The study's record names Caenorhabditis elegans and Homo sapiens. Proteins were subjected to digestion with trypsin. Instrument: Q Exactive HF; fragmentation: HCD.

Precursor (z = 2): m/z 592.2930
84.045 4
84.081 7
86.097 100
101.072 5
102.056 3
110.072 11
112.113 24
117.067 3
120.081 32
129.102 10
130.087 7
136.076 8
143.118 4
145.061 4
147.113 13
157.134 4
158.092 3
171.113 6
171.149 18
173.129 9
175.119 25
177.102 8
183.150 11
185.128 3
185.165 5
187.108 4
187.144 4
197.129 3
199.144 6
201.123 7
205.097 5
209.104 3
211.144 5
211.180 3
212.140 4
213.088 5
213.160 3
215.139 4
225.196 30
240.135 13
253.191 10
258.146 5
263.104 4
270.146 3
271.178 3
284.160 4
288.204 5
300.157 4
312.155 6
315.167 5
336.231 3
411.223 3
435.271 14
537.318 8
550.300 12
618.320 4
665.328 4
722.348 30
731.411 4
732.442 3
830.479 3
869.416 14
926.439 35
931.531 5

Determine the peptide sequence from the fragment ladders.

A neutral mass of 1182.571 Da follows from the precursor at m/z 592.2930 with charge 2+.

y ions in order from the C-terminus, measured from water plus a proton (19.018):
y1 175.119: +156.101 = R
y2 288.204: +113.085 = L/I
y3 435.271: +147.067 = F
y4 550.300: +115.029 = D
y5 665.328: +115.028 = D
y6 722.348: +57.020 = G
y7 869.416: +147.068 = F
y8 926.439: +57.023 = G
What is left from the last y ion to MH+: 257.14 = a gap, perhaps E + K, or R + T

b series, read from the N-terminus, beginning at a proton (1.007):
b2 145.061: +144.054 = a gap, perhaps G + S
b3 258.146: +113.085 = L/I
b4 315.167: +57.021 = G

These steps get as far as <144.054>LGFGDDFLR, leaving the gaps open. L = Leu or Ile.

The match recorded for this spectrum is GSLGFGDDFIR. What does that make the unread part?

144.054: GS, 144.053 by calculation
Whole peptide: calculated 1182.567 Da, measured 1182.571.

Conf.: 99%
Interpreted peaks:
  86.097 immonium L/I
  117.067 a2
  120.081 immonium F
  143.118 int. LG-CO
  145.061 b2
  158.092 y1-NH3
  171.113 int. LG
  173.129 int. SL-CO
  175.119 y1
  177.102 int. GF-CO
  201.123 int. SL
  205.097 int. GF
  240.135 b3-H2O
  258.146 b3
  263.104 int. DF
  271.178 y2-NH3
  288.204 y2
  315.167 b4
  435.271 y3
  550.300 y4
  665.328 y5
  722.348 y6
  869.416 y7
  926.439 y8